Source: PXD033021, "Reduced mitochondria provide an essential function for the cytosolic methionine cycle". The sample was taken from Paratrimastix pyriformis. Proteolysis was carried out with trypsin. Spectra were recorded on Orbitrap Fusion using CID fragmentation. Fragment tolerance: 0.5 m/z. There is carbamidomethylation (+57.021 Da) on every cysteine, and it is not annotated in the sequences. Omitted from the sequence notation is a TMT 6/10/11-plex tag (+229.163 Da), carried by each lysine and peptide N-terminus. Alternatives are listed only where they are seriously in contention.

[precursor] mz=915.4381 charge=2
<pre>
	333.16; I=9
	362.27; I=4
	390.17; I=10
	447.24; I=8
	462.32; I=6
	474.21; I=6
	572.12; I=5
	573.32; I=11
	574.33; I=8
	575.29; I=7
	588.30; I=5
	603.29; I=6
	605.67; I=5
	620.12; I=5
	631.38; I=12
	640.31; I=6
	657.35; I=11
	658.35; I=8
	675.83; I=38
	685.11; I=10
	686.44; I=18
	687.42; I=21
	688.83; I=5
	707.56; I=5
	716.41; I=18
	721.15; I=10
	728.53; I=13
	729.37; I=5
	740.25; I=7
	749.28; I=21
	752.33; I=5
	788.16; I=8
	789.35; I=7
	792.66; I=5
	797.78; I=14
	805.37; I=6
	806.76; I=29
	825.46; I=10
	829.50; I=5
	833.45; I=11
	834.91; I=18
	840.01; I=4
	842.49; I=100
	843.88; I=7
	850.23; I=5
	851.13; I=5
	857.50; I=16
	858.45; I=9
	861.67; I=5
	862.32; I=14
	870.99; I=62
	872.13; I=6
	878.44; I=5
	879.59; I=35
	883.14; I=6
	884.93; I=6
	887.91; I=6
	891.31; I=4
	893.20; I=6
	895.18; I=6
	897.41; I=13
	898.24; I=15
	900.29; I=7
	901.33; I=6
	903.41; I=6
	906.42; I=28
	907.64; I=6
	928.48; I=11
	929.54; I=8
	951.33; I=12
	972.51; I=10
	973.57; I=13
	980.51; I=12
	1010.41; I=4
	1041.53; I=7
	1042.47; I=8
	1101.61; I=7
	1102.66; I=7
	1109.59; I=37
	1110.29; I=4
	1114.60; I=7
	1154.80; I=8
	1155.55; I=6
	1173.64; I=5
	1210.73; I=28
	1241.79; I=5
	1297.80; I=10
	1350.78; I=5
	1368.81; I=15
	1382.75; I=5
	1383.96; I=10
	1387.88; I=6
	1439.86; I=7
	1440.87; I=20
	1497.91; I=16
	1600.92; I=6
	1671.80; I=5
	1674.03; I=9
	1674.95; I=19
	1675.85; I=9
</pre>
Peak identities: 333.16 is y4, 462.32 is y5 +E, 721.15 is y8 +TSA, 951.33 is y10 +TE, 1114.60 is y11 +Y, 474.21 is b2 +LM, 603.29 is b3 +E, 716.41 is b4 +L, 879.59 is b5 +Y, 980.51 is b6 +T, 1109.59 is b7 +E, 1210.73 is b8 +T, 1297.80 is b9 +S, 1368.81 is b10 +A, 1497.91 is b11 +E, 861.67 is b5-H2O, 1350.78 is b10-H2O, 906.42 is precursor-H2O++
Suggested sequence: LMELYTETSAEDAGA (confidence 99%)
Modifications: only the fixed ones | Formula: C75[13C]4H125N16[15N]O30S | Calculated mass: 1828.8604 Da | Error: +0.7 ppm | Intensity explained: 23% | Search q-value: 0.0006 | From protein: Small ribosomal subunit protein eS1 (PAPYR_7899, A0ABQ9YMN6) | Position in protein: 229-243 | Precursor neutral mass: 1828.862 Da | Specificity: one end was not made by the enzyme